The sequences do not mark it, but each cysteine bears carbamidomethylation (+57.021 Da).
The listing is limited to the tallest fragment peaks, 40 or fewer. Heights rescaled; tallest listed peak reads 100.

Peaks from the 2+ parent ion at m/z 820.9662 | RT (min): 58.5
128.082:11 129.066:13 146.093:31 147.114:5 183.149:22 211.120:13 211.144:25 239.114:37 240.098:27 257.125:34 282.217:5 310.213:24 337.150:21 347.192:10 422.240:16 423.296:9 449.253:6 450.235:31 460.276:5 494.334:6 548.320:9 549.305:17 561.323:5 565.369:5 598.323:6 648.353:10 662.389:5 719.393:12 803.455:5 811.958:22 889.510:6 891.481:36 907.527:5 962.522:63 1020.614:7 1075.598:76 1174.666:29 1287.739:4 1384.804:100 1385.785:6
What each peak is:
147.11  y1
347.19  y3
460.28  y4
561.32  y5
648.35  y6
719.39  y7
891.48  y9
962.52  y10
1075.60  y11
1174.67  y12
1384.80  y14
257.13  b2
239.11  b2-H2O
240.10  b2-NH3
337.15  b3-NH3
449.25  b4-H2O
450.24  b4-NH3
548.32  b5-H2O
549.31  b5-NH3
662.39  b6-NH3
811.96  precursor-H2O^2
183.15  internal PL-CO
211.14  internal PL
310.21  internal PLV
423.30  internal PLVL
494.33  internal PLVLA
565.37  internal PLVLAA
Proposed sequence: QQPLVLAATASTIAEK
Confidence in the match: 99%
Formula: C72H125N19O24
Explained intensity: 84%
Bonds covered: 11 of 15
Protein's organism: Sordaria macrospora
Neutral mass: 1639.918 Da
Order taken from the database: P3-L4, A8-T9, A14-E15

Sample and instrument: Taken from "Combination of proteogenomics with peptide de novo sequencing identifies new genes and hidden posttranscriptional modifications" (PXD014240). Organism of origin: Sordaria macrospora. Recorded for this sample: strain: R19027 (wild type); genotype: wild type; genome: PRJNA391581; material: mycelium; time: 7 days; medium: BMM liquid medium; method: trypsin digestion, pH 8. The sample was digested using trypsin.